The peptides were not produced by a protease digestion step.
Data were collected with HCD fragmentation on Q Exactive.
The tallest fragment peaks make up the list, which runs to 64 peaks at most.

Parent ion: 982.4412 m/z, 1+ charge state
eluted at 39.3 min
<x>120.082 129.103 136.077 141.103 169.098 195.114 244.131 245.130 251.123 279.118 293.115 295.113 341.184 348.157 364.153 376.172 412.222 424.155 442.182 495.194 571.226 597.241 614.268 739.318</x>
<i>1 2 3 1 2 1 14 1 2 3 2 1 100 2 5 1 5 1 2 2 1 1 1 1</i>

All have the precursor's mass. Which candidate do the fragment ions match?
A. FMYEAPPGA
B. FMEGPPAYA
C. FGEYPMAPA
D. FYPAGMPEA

A (FMYEAPPGA). Matched b and y ions stand at 7 for A, 1 for B, 0 for C and 0 for D.

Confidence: near certain, 99%
Annotation: y4 at 341.184 | y3 at 244.131 | YEA internal at 364.153 | y5 at 412.222 | imm Y at 136.077 | b2 at 279.118 | AP internal at 169.098 | YE internal at 293.115 | MYEA internal at 495.194 | b3 at 442.182 | a2 at 251.123 | PP internal at 195.114 | b6 at 739.318 | MYE internal at 424.155 | imm F at 120.082 | MY internal at 295.113 | b4 at 571.226 | AP-CO internal at 141.103